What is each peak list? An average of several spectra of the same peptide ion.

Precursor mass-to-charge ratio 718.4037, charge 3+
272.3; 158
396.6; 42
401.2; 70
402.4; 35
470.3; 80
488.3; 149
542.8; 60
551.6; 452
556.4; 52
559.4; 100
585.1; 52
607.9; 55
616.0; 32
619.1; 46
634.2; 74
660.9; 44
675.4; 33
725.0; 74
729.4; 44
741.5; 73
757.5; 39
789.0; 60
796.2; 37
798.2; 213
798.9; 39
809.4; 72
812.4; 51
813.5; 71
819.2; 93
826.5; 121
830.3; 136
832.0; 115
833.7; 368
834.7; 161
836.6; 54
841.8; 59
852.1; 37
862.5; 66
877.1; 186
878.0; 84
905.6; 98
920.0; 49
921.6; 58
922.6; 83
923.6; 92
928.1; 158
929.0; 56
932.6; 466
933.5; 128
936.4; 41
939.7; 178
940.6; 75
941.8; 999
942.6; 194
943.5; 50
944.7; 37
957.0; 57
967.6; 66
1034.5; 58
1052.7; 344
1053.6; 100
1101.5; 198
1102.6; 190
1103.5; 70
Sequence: QLGITALELLPVAQFASEPR (prob. 99%)
Formula: C98H161N25O29; Share of listed intensity explained: 59%; Backbone bonds with an ion: 9 of 19; Species: Escherichia coli; Order not shown by the fragments: Q1-G3, I4-E8, P11-V12, A13-F15, P19-R20
Ion assignments:
272.3  y2
470.3  y4-18
488.3  y4
551.6  y10^2
559.4  y5
607.9  y11^2
616.0  b12-18^2
798.2  b15^2
826.5  b8
833.7  b16^2
877.1  b17^2
905.6  y8
921.6  b9-18
922.6  b9-17
928.1  y17^2
932.6  b18-18^2
939.7  b9
940.6  b9 iso1
941.8  b18^2
1052.7  b10
1053.6  b10 iso1

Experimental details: This sample is of Escherichia coli origin. The technique used to fragment the peptides was CID. Fragment tolerance: 0.5 m/z.